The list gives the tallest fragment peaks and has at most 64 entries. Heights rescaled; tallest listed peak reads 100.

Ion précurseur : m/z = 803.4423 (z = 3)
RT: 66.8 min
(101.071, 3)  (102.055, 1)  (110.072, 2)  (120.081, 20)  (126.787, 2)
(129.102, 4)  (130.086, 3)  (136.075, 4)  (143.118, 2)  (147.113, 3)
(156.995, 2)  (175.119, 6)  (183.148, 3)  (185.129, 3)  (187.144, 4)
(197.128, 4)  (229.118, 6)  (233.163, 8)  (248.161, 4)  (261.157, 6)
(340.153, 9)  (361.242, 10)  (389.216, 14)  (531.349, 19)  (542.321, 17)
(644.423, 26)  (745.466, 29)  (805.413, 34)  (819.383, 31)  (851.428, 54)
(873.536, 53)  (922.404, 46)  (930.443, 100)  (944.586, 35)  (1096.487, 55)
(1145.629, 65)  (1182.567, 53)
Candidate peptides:
- LFQVEYAVEAISNAGATIGILTK, probability 90%
PTMs: none; Formula: C110H178N26O34; Mass error: +2.2 ppm; Bond coverage: 10 of 22; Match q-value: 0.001; Residues the ladder does not order: L1-F2, V4-A7, V8-N13, G15-T17, G19-I20
Identified fragments:
(101.071, 3)(immonium Q)  (102.055, 1)(immonium E)  (110.072, 2)(none)  (120.081, 20)(immonium F)  (126.787, 2)(none)
(129.102, 4)(y1-H2O)  (130.086, 3)(y1-NH3)  (136.075, 4)(immonium Y)  (143.118, 2)(none)  (147.113, 3)(y1)
(156.995, 2)(none)  (175.119, 6)(none)  (183.148, 3)(none)  (185.129, 3)(none)  (187.144, 4)(none)
(197.128, 4)(none)  (229.118, 6)(none)  (233.163, 8)(a2)  (248.161, 4)(y2)  (261.157, 6)(b2)
(340.153, 9)(none)  (361.242, 10)(y3)  (389.216, 14)(b3)  (531.349, 19)(y5)  (542.321, 17)(none)
(644.423, 26)(y6)  (745.466, 29)(none)  (805.413, 34)(none)  (819.383, 31)(none)  (851.428, 54)(b7)
(873.536, 53)(y9)  (922.404, 46)(none)  (930.443, 100)(none)  (944.586, 35)(y10)  (1096.487, 55)(none)
(1145.629, 65)(none)  (1182.567, 53)(none)

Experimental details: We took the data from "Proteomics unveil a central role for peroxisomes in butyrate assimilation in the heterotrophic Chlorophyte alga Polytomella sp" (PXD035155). The sample was sourced from Polytomella sp. SAG 198.80. Cleavage enzyme: trypsin. Tandem mass spectra were obtained on Q Exactive HF.